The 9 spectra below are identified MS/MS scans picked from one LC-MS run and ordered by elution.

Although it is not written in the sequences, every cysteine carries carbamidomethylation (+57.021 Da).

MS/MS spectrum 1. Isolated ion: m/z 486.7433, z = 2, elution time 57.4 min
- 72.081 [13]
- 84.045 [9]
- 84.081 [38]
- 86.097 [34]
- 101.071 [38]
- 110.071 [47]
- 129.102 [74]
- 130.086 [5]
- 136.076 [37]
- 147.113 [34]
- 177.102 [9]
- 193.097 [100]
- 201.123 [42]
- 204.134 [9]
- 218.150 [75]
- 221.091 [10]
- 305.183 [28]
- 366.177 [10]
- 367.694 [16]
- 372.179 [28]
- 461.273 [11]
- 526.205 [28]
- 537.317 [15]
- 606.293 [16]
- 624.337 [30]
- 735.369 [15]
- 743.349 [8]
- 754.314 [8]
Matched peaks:
147.113,y1
204.134,y2
305.183,y3
461.273,y5
624.337,y6
221.091,b2
129.102,y1-H2O
130.086,y1-NH3
735.369,y7-NH3
367.694,y7-H2O²⁺
193.097,a2
72.081,immonium V
84.045,immonium Q-NH3
84.081,immonium K-NH3
101.071,immonium Q
136.076,immonium Y
Best match: GYQYGVTGK
Confidence: 99%
Modified residues: none; Chemical formula: C44H65N11O14; Calculated mass: 971.4712 Da; Bond coverage: 6 of 8; Protein's organism: Pseudomonas putida; Precursor neutral mass: 971.472 Da; Residues whose order the peaks leave open: G1-Y2, G5-V6

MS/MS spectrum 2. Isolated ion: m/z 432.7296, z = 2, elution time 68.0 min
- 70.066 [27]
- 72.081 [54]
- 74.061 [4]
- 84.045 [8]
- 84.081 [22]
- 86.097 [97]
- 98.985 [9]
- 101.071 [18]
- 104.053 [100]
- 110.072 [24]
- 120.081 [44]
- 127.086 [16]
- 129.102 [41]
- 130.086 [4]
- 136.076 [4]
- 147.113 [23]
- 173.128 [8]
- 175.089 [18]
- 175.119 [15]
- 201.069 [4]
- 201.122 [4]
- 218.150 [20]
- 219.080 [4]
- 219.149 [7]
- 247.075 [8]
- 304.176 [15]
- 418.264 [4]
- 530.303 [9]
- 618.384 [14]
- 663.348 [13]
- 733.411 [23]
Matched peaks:
147.113,y1
218.150,y2
418.264,y4
618.384,y6
733.411,y7
247.075,b2
129.102,y1-H2O
130.086,y1-NH3
201.122,y2-NH3
219.080,a2
72.081,immonium V
74.061,immonium T
84.081,immonium K-NH3
86.097,immonium L/I
104.053,immonium M
Best match: MDTVSLAK
Confidence: 99%
Modified residues: none; Chemical formula: C36H65N9O13S; Calculated mass: 863.4423 Da; Bond coverage: 5 of 7; Protein's organism: Pseudomonas putida; Precursor neutral mass: 863.445 Da; Residues whose order the peaks leave open: T3-V4, S5-L6

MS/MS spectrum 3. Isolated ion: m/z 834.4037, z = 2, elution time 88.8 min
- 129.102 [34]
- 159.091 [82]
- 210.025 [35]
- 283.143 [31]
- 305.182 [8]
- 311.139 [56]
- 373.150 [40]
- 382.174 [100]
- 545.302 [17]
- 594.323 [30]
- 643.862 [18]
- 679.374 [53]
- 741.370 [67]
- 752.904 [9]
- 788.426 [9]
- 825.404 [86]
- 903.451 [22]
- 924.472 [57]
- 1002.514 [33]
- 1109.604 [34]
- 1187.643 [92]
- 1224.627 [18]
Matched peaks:
305.182,y3
825.404,y8
924.472,y9
1109.604,y11
1224.627,y12
741.370,y14²⁺
373.150,b3
129.102,y1-H2O
159.091,immonium W
Best match: ADWADGKVTAGYQSAK
Confidence: 90%
Modified residues: none; Chemical formula: C73H110N20O25; Calculated mass: 1666.7951 Da; Bond coverage: 7 of 15; Protein's organism: Pseudomonas putida; Precursor neutral mass: 1666.793 Da; Residues whose order the peaks leave open: A1-D2, G6-K7, T9-Q13, S14-K16

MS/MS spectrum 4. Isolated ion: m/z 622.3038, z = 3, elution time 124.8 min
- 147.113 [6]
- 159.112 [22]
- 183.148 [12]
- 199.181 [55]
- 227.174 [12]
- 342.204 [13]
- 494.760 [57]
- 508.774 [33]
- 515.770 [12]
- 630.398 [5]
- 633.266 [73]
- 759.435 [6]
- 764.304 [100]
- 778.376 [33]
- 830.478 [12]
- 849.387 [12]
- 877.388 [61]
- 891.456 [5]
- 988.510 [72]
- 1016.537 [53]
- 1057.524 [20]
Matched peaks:
147.113,y1
778.376,y6
891.456,y7
988.510,y8
494.760,y8²⁺
633.266,b5
764.304,b6
877.388,b7
Best match: MRTEDMLPICDKLDK
Confidence: 90%
Modified residues: only the fixed ones; Chemical formula: C77H133N21O26S3; Calculated mass: 1863.8893 Da; Bond coverage: 6 of 14; Protein's organism: Pseudomonas putida; Precursor neutral mass: 1863.890 Da; Residues whose order the peaks leave open: M1-D5, C10-D14

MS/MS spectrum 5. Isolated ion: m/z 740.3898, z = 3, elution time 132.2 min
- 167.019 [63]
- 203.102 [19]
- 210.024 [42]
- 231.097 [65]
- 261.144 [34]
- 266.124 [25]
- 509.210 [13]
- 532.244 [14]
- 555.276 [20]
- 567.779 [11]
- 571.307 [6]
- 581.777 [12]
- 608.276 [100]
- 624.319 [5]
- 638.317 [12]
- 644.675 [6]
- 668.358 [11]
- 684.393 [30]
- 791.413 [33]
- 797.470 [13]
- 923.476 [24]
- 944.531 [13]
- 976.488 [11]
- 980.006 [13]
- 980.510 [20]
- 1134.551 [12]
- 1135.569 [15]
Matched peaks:
261.144,y2
944.531,y8
266.124,b3
509.210,b5
608.276,b6
532.244,b10²⁺
581.777,b11²⁺
638.317,b12²⁺
923.476,b17²⁺
980.006,b18²⁺
684.393,y6-H2O
555.276,internal PKDDV
668.358,internal PKDDVI
980.510,b18²⁺+i
Best match: AGHQDVPKDDVIIEKAEIIE
Confidence: 90%
Modified residues: none; Chemical formula: C97H159N25O34; Calculated mass: 2218.1481 Da; Bond coverage: 8 of 19; Protein's organism: Pseudomonas putida; Precursor neutral mass: 2218.148 Da; Residues whose order the peaks leave open: A1-H3, Q4-D5, P7-D10, I13-E17, I19-E20

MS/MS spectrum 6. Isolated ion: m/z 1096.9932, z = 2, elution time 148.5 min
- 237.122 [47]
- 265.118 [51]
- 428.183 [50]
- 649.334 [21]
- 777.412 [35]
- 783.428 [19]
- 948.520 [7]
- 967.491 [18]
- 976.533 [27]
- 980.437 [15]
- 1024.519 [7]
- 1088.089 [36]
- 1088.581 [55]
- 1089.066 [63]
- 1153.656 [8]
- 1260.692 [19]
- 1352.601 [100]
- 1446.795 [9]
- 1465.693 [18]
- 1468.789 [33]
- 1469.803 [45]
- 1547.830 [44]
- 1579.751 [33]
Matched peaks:
649.334,y5
980.437,y8
1352.601,y12
1465.693,y13
265.118,b2
428.183,b3
237.122,a2
Best match: TYYWNLGSEVDTDKQMDK
Confidence: 90%
Modified residues: none; Chemical formula: C96H141N23O34S; Calculated mass: 2191.9732 Da; Bond coverage: 6 of 17; Protein's organism: Pseudomonas putida; Precursor neutral mass: 2191.972 Da; Residues whose order the peaks leave open: T1-Y2, W4-N5, G7-V10, D11-D13, K14-K18

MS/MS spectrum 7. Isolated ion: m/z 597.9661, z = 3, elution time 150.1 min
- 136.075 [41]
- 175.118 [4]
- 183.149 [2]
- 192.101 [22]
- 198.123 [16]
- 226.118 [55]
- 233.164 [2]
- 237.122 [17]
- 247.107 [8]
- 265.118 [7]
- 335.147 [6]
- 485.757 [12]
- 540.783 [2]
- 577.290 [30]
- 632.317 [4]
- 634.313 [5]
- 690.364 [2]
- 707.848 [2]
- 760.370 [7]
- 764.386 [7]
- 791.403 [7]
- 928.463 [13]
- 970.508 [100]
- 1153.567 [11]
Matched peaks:
175.118,y1
335.147,y2
690.364,y5
791.403,y6
928.463,y7
1153.567,y9
577.290,y9²⁺
634.313,y10²⁺
707.848,y11²⁺
764.386,y12²⁺
265.118,b2
247.107,b2-H2O
237.122,a2
198.123,internal PQ-CO
226.118,internal PQ
136.075,immonium Y
Best match: YTLFNPQHTLIECR
Confidence: 99%
Modified residues: only the fixed ones; Chemical formula: C80H122N22O23S; Calculated mass: 1790.8774 Da; Bond coverage: 9 of 13; Protein's organism: Pseudomonas putida; Precursor neutral mass: 1790.876 Da; Residues whose order the peaks leave open: Y1-T2, P6-Q7, L10-E12

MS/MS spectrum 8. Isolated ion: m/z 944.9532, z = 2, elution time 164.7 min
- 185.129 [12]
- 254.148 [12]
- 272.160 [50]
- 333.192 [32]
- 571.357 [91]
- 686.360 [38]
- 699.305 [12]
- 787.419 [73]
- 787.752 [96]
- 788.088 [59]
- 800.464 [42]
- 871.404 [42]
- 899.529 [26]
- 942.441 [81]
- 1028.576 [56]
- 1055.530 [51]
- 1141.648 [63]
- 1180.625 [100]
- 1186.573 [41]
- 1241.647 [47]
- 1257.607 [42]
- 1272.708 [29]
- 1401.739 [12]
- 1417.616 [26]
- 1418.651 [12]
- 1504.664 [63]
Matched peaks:
333.192,y2
871.404,y7
942.441,y8
1055.530,y9
1186.573,y10
1257.607,y11
1417.616,y12
1504.664,y13
185.129,b2
272.160,b3
254.148,b3-H2O
Best match: LASLSCAMLATAHNDWK
Confidence: 99%
Modified residues: only the fixed ones; Chemical formula: C81H129N23O25S2; Calculated mass: 1887.8971 Da; Bond coverage: 10 of 16; Protein's organism: Pseudomonas putida; Precursor neutral mass: 1887.892 Da; Residues whose order the peaks leave open: L1-A2, T11-D15, W16-K17

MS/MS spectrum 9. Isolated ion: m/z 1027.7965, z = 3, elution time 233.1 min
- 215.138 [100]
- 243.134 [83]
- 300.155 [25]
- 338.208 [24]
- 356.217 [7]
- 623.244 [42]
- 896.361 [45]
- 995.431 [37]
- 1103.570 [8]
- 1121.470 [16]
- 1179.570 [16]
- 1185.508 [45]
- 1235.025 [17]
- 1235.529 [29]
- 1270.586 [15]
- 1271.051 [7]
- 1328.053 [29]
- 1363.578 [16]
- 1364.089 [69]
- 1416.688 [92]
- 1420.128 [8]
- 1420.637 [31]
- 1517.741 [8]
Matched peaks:
623.244,y5
896.361,y7
995.431,y8
1179.570,y10
1185.508,y20²⁺
1235.025,y21²⁺
1328.053,y23²⁺
1363.578,y24²⁺
1420.128,y25²⁺
243.134,b2
356.217,b3
338.208,b3-H2O
215.138,a2
300.155,internal IAD
1235.529,y21²⁺+i
Best match: EIIADAVEYMVNAHCADAIVCISNCDK
Confidence: 90%
Modified residues: only the fixed ones; Chemical formula: C128H205N35O45S4; Calculated mass: 3080.3712 Da; Bond coverage: 9 of 26; Protein's organism: Pseudomonas putida; Precursor neutral mass: 3080.368 Da; Residues whose order the peaks leave open: E1-I2, D5-A6, E8-D17, A18-I19, C21-I22, S23-K27

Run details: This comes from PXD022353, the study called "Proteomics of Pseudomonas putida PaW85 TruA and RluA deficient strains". Source organism: Pseudomonas putida KT2440. Sample conditions: strain: PaW85 (KT2440 isogenic); material: whole cells; genotype: wild type; medium: M9 glucose + casamino acids; time: mid-log phase. The protein sample was treated with trypsin for digestion. The instrument in this experiment was LTQ Orbitrap XL.